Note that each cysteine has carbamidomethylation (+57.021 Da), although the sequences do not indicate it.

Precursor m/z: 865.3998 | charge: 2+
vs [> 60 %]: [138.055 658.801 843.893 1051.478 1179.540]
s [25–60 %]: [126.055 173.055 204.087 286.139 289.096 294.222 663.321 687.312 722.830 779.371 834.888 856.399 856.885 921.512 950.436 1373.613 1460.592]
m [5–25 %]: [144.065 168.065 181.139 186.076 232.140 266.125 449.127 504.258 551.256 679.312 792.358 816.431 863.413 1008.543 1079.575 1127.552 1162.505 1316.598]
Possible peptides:
  [Carbamyl]-ELAGHQTSAESWGTGR - 99%
Formula: C71H108N24O27
Precursor mass error: +2.0 ppm
Intensity explained: 54%
Backbone bonds with an ion: 10 of 15
Measured neutral mass: 1728.785 Da
Residues whose order the peaks leave open: S8-A9, S11-T14, G15-R16
Matched peaks:
ion	m/z
y2	232.140
y6	663.321
y7	792.358
y9	950.436
y10	1051.478
y11	1179.540
y12	1316.598
y12 2+	658.801
y13	1373.613
y13 2+	687.312
y14 2+	722.830
y15 2+	779.371
b1	173.055
b2	286.139
b5	551.256
b6	679.312
y11-NH3	1162.505
precursor-H2O 2+	856.399
precursor-NH3 2+	856.885
internal HQ	266.125

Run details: This one is from Homo sapiens. Recorded for this sample: strain: HCA2-hTert; material: primary fibroblasts; genotype: wild type; treatment: heavy SILAC labeling (13C6 Arg, 13C6 Lys); time: 4 days of labeling; medium: SILAC MEM with 15% dialyzed FBS; setting: confluent quiescent culture; fraction: 3. Fragmentation: HCD.